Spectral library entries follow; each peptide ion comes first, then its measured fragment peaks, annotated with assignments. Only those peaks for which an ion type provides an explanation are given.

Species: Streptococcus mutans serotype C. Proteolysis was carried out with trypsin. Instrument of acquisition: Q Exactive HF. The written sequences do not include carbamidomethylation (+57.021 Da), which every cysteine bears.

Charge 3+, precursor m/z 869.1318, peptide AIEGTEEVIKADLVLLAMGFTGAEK
- 185.128 (0.406) (b(2))
- 199.180 (0.112) (internal LL-CO)
- 213.160 (0.161) (internal VI)
- 227.175 (0.177) (internal LL)
- 229.119 (0.105) (internal EV)
- 404.213 (0.203) (y(4))
- 505.261 (0.468) (y(5))
- 652.332 (0.138) (y(6))
- 709.351 (1.000) (y(7))
- 829.388 (0.135) (b(8))
- 840.385 (0.905) (y(8))
- 911.429 (0.959) (y(9))
- 942.466 (0.154) (b(9))
- 1024.510 (0.712) (y(10))
- 1137.592 (0.460) (y(11))
- 1256.625 (0.390) (b(12))
- 1369.718 (0.147) (b(13))
Certainty: very strong

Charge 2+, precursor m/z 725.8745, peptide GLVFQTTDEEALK
- 101.071 (0.039) (Q immonium)
- 120.081 (1.000) (F immonium)
- 129.102 (0.180) (y(1)-H2O)
- 130.086 (0.088) (y(1)-NH3)
- 143.118 (0.531) (a(2))
- 147.113 (0.186) (y(1))
- 171.113 (0.715) (b(2))
- 201.087 (0.026) (internal EA)
- 219.149 (0.271) (internal VF-CO)
- 245.077 (0.026) (internal DE)
- 247.145 (0.046) (internal VF)
- 260.197 (0.100) (y(2))
- 270.181 (0.622) (b(3))
- 276.134 (0.202) (internal FQ)
- 330.131 (0.045) (internal EEA)
- 331.234 (0.155) (y(3))
- 460.278 (0.138) (y(4))
- 475.167 (0.029) (internal TDEE)
- 508.748 (0.074) (y(9)-H2O²⁺)
- 582.280 (0.037) (y(10)-H2O²⁺)
- 582.777 (0.040) (y(10)-NH3²⁺)
- 589.321 (0.156) (y(5))
- 704.343 (0.139) (y(6))
- 805.392 (0.294) (y(7))
- 888.422 (0.089) (y(8)-H2O)
- 906.440 (0.970) (y(8))
- 1016.495 (0.155) (y(9)-H2O)
- 1017.477 (0.448) (y(9)-NH3)
- 1034.496 (0.274) (y(9))
- 1163.546 (0.089) (y(10)-H2O)
- 1181.565 (0.646) (y(10))
Certainty: very strong

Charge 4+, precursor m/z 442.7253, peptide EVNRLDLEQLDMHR
- 175.119 (0.584) (y(1))
- 201.123 (0.597) (a(2))
- 211.108 (0.168) (b(2)-H2O)
- 215.140 (0.169) (internal LE-CO)
- 222.113 (0.067) (y(3)²⁺)
- 229.118 (0.225) (b(2))
- 241.130 (0.068) (b(4)-H2O²⁺)
- 243.134 (0.068) (internal LE)
- 279.627 (0.116) (y(4)²⁺)
- 310.150 (0.438) (y(7)³⁺)
- 312.179 (0.408) (y(2))
- 325.150 (0.223) (b(3)-H2O)
- 336.168 (0.117) (y(5)²⁺)
- 391.194 (0.176) (y(6)-H2O²⁺)
- 391.684 (0.292) (y(6)-NH3²⁺)
- 455.714 (0.141) (y(7)-H2O²⁺)
- 481.250 (0.951) (b(4)-H2O)
- 499.261 (0.390) (b(4))
- 558.245 (1.000) (y(4))
- 594.337 (0.186) (b(5)-H2O)
- 612.350 (0.171) (b(5))
- 671.329 (0.671) (y(5))
- 709.362 (0.930) (b(6)-H2O)
- 782.362 (0.196) (y(6)-NH3)
- 799.385 (0.349) (y(6))
- 822.445 (0.069) (b(7)-H2O)
- 910.419 (0.055) (y(7)-H2O)
- 928.424 (0.152) (y(7))
Certainty: very strong